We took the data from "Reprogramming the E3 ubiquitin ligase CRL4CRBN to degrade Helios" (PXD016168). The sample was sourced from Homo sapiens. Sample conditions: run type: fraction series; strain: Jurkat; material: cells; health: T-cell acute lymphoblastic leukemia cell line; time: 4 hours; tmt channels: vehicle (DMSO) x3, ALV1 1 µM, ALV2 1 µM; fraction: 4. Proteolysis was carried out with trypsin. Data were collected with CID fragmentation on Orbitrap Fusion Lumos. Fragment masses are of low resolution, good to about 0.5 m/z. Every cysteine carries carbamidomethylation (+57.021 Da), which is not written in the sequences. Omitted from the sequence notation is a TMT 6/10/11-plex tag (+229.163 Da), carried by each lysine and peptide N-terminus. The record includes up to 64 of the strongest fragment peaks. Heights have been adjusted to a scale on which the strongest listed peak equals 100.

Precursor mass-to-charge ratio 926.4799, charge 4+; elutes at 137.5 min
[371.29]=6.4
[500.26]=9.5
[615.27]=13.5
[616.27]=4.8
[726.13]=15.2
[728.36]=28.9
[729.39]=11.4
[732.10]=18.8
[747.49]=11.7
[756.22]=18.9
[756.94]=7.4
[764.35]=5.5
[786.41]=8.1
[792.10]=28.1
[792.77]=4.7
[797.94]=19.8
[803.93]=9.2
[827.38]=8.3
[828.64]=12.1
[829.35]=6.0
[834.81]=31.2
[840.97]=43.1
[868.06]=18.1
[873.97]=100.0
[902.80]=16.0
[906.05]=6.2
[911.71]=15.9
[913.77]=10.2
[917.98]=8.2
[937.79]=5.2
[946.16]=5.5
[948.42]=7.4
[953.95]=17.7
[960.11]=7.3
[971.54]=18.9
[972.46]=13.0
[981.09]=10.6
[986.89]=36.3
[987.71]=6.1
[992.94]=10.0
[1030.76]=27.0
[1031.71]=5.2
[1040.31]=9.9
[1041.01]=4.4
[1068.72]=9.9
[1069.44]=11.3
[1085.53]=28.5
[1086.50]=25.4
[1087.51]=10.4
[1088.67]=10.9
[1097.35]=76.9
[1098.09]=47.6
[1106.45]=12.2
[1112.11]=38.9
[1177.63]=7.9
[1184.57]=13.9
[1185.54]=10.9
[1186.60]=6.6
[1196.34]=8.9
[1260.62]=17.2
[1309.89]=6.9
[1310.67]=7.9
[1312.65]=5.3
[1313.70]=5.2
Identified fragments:
y3: 371.29
y4: 500.26
y5: 615.27
y6: 728.36
y7: 827.38
y9: 971.54
y10: 1085.53
y11: 1184.57
y12: 1312.65
b17^2+: 1097.35
b19^2+: 1196.34
b19^3+: 797.94
b20^2+: 1260.62
b21^2+: 1309.89
b22^3+: 911.71
b27^3+: 1068.72
y15-18^2+: 803.93
b16^2+ or y28^3+: 1040.31
y5 13C: 616.27
y6 13C: 729.39
y9 13C: 972.46
y11 13C: 1185.54
y12 13C: 1313.70
Hits:
1. IEIHEQEAILHNFSSTNPTQVNGSVIDEPVR [99%]
Modified residues: only the fixed ones
Chemical formula: C158[13C]4H257N44[15N]O54
Calculated monoisotopic mass: 3701.8852 Da
Explained intensity: 34%
Cleavages seen: 10 of 30
From protein: Proliferation marker protein Ki-67 (MKI67, P46013)
Protein positions: 51-81
Protein's organism: Homo sapiens